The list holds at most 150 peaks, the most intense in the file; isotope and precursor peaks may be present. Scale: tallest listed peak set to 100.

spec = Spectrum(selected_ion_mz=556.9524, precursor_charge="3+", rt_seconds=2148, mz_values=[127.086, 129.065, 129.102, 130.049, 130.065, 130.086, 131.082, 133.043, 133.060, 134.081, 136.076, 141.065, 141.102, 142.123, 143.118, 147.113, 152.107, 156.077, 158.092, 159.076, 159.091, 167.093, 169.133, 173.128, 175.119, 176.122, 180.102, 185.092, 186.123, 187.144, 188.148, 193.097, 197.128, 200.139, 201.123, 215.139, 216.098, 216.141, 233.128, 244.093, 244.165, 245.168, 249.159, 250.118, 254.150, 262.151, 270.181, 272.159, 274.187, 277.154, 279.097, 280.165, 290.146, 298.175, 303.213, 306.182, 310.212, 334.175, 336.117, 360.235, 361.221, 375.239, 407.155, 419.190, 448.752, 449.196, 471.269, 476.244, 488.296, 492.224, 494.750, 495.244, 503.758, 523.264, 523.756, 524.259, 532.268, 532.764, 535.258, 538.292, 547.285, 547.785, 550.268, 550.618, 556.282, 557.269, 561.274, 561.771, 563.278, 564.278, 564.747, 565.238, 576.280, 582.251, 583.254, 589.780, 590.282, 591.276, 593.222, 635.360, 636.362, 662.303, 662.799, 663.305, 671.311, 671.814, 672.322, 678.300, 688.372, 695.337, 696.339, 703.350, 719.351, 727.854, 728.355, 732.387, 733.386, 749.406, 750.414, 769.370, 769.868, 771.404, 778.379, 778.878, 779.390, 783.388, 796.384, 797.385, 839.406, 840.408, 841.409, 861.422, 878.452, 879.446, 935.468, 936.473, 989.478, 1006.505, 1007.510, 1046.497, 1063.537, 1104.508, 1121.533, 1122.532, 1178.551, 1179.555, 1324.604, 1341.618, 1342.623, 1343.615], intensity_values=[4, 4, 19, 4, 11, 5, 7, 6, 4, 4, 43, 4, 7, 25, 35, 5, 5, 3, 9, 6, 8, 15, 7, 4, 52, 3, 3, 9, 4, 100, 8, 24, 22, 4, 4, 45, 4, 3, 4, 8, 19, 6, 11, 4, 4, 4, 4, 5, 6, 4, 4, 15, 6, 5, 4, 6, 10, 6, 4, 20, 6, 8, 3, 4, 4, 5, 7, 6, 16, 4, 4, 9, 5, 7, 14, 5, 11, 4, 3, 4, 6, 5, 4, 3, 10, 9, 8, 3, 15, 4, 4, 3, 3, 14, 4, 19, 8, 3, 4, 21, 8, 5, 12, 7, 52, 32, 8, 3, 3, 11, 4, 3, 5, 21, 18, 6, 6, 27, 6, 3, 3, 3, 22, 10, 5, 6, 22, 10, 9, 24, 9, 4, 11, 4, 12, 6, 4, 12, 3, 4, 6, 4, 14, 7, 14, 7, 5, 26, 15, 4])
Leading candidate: ITIYD[Carbamidomethyl]QENFQGKR 65%; ITIYDQE[Carbamidomethyl]NFQGKR 5%
The peaks do not settle the modification site.
Neutral mass: 1667.835 Da
Fragment ions (top candidate):
| m/z | ion |
|---|---|
| 136.076 | Y immonium |
| 158.092 | y1-NH3 |
| 175.119 | y1 |
| 176.122 | y1+i |
| 186.123 | int(GK) |
| 187.144 | a2 |
| 188.148 | a2+i |
| 197.128 | b2-H2O |
| 215.139 | b2 |
| 216.098 | int(EN-CO) |
| 216.141 | b2+i |
| 244.093 | int(EN) |
| 249.159 | int(IY-CO) |
| 277.154 | int(IY) |
| 303.213 | y2 |
| 310.212 | b3-H2O |
| 336.117 | int(YD[Carbamidomethyl]) |
| 360.235 | y3 |
| 471.269 | y4-NH3 |
| 488.296 | y4 |
| 494.750 | y8-H2O²⁺ |
| 495.244 | y8-NH3²⁺ |
| 503.758 | y8²⁺ |
| 589.780 | y9²⁺ |
| 590.282 | y9²⁺+i |
| 593.222 | int(YD[Carbamidomethyl]QE) |
| 635.360 | y5 |
| 636.362 | y5+i |
| 662.303 | y10-H2O²⁺ |
| 662.799 | y10-NH3²⁺ |
| 663.305 | y10-NH3²⁺+i |
| 671.311 | y10²⁺ |
| 671.814 | y10²⁺+i |
| 672.322 | y10²⁺+2i |
| 727.854 | y11²⁺ |
| 728.355 | y11²⁺+i |
| 749.406 | y6 |
| 750.414 | y6+i |
| 769.370 | y12-H2O²⁺ |
| 769.868 | y12-H2O²⁺+i |
| 778.379 | y12²⁺ |
| 778.878 | y12²⁺+i |
| 861.422 | y7-NH3 |
| 878.452 | y7 |
| 989.478 | y8-NH3 |
| 1006.505 | y8 |
| 1007.510 | y8+i |
| 1178.551 | y9 |
| 1179.555 | y9+i |
| 1341.618 | y10 |
| 1342.623 | y10+i |

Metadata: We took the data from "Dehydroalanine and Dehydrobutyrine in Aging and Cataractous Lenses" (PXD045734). Sample from Homo sapiens. The sample: material: lens fiber cells; extract: urea-insoluble fraction; lens region: outer nucleus. For digestion, trypsin was used. Acquired on Q Exactive with HCD.